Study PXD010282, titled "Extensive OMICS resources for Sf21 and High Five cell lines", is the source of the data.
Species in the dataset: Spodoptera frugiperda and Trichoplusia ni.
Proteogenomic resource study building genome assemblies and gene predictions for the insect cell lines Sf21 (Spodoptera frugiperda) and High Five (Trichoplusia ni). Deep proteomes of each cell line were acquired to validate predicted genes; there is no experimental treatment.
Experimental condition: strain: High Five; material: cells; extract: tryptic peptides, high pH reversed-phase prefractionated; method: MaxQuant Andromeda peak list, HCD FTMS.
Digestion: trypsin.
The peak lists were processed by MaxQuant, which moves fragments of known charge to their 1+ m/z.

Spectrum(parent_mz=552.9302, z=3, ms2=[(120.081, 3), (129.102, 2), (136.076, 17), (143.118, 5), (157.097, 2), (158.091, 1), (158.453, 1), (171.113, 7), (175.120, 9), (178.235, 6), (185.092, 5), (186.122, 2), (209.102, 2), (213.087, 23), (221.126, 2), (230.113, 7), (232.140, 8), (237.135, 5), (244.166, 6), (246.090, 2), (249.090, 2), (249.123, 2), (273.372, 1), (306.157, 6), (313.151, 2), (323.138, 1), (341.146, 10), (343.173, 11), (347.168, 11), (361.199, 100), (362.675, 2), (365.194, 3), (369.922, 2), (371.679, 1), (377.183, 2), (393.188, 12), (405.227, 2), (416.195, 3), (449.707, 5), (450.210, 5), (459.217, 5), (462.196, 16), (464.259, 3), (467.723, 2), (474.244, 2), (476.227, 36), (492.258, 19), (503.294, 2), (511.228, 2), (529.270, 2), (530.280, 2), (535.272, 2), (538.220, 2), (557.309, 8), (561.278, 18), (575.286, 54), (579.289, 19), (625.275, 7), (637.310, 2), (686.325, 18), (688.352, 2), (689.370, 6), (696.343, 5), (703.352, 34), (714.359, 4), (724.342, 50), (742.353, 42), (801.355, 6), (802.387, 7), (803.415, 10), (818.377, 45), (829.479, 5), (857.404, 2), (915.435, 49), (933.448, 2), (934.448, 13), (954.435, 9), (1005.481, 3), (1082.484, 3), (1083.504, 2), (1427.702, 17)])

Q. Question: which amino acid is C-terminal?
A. Arginine, symbol R.

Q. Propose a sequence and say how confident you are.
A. SPAHVSYPDQVDWR [secure]

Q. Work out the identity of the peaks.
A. 136.076 = imm. Y; 157.097 = a2; 158.091 = y1-NH3; 175.120 = y1; 185.092 = b2; 209.102 = int AH; 213.087 = int PD; 237.135 = int HV; 306.157 = int PAH; 341.146 = int PDQ; 343.173 = y5-H2O^2; 361.199 = y2; 362.675 = b7-H2O^2; 365.194 = a4; 371.679 = b7^2; 393.188 = b4; 405.227 = int PAHV; 449.707 = y7-NH3^2; 450.210 = y7-NH3^2 13C; 464.259 = a5; 474.244 = b5-H2O; 476.227 = y3; 492.258 = b5; 561.278 = b6-H2O; 579.289 = b6; 686.325 = y5-NH3; 703.352 = y5; 714.359 = a7; 724.342 = b7-H2O; 742.353 = b7; 801.355 = y6-NH3; 818.377 = y6; 915.435 = y7; 954.435 = b9; 1082.484 = b10

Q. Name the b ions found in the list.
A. b2, b4, b5, b6, b7, b9 and b10.

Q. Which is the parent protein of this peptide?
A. Cathepsin L-like (LOC113506377, A0A7E5WWZ6, Trichoplusia ni), residues 118 to 131.

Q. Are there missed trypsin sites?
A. No missed sites.

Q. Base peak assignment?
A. That peak, m/z 361.199, is y2: the last 2 residues (WR), charge 1+.